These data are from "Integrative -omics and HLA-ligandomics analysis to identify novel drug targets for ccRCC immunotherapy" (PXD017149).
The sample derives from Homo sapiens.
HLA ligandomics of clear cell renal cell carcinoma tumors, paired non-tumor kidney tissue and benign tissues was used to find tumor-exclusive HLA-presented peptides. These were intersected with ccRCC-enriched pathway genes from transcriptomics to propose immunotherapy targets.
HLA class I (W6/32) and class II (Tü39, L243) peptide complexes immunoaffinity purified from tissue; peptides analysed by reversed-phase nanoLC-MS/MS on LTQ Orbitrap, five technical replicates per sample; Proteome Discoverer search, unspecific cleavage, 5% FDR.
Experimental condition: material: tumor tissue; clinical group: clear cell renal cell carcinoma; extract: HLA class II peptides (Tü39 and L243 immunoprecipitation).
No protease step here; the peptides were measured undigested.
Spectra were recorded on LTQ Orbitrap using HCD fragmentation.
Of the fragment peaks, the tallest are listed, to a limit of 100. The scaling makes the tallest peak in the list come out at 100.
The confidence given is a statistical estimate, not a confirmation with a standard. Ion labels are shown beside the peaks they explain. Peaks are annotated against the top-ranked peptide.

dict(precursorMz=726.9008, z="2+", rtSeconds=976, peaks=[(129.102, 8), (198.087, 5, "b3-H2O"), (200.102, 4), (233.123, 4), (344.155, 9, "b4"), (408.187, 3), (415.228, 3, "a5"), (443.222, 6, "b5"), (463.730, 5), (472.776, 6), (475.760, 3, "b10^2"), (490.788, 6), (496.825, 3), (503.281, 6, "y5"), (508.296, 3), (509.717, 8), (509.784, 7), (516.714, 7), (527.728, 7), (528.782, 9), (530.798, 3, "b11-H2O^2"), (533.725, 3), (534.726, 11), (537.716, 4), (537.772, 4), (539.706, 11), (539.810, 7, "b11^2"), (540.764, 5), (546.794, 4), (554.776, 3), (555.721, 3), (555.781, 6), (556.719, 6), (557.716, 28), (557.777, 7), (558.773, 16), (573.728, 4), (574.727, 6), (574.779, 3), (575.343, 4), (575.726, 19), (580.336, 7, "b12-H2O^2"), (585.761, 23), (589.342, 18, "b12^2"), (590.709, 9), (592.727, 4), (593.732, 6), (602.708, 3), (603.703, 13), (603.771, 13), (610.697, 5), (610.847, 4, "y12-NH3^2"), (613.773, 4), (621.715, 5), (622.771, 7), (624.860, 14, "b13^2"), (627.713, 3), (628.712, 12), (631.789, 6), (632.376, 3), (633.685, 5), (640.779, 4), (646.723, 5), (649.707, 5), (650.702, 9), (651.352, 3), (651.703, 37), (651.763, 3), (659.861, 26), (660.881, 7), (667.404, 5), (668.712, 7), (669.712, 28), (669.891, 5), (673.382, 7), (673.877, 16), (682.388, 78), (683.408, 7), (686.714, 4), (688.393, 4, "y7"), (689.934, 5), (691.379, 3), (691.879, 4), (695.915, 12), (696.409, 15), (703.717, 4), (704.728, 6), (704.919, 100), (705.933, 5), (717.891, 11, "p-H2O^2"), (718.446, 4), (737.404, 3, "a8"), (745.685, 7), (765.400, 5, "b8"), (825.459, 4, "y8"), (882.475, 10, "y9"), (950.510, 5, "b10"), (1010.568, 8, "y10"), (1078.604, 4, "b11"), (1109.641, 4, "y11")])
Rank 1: GSAQVKGHGKKVADA (99%)
Molecular formula: C61H105N21O20
Mass error: +1.8 ppm
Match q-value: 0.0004
Protein's organism: Homo sapiens
Precursor neutral mass: 1451.787 Da
Residues whose order the peaks leave open: G1-Q4, G9-K10, D14-A15